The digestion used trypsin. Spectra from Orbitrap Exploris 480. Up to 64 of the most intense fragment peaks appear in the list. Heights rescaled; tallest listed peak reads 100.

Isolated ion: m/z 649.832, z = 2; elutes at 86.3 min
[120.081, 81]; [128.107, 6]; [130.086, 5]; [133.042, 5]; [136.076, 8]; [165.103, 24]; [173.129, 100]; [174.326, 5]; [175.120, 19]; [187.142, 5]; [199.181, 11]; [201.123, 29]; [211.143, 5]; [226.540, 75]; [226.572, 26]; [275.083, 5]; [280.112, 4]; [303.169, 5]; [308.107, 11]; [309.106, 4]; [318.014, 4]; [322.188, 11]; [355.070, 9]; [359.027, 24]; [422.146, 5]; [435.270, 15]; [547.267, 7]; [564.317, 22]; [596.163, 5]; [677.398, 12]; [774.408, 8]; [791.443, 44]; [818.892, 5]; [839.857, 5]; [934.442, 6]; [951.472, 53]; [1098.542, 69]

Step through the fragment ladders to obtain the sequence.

Precursor m/z 649.832, charge 2+, neutral mass 1297.649 Da.

y series read C-terminus first; origin at water plus a proton (19.018):
y1 175.120: +156.102 = R
y2 322.188: +147.068 = F
y3 435.270: +113.082 = L/I
y4 564.317: +129.047 = E
y5 677.398: +113.081 = L/I
y6 791.443: +114.045 = N
y7 951.472: +160.029 = C(+57.02)
y8 1098.542: +147.070 = F
Step from the final y ion to the whole peptide (MH+): 200.11 = a gap consistent with L/I + S, or T + V

What the steps support is <gap 200.11>FC(cam)NLELFR; they leave the rest open. Any L could be I.

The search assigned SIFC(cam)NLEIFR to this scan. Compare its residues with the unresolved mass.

The gap of 200.11 is SI, calculated 200.116.
Whole peptide: calculated 1297.649 Da, measured 1297.649.

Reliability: 99%
What each peak is: 120.081 (Imm-F), 133.042 (Imm-C(cam)), 173.129 (a2), 175.120 (y1), 201.123 (b2), 275.083 (internal C(cam)N), 280.112 (internal FC(cam)-CO), 308.107 (internal FC(cam)), 322.188 (y2), 435.270 (y3), 564.317 (y4), 677.398 (y5), 774.408 (y6-NH3), 791.443 (y6), 934.442 (y7-NH3), 951.472 (y7), 1098.542 (y8)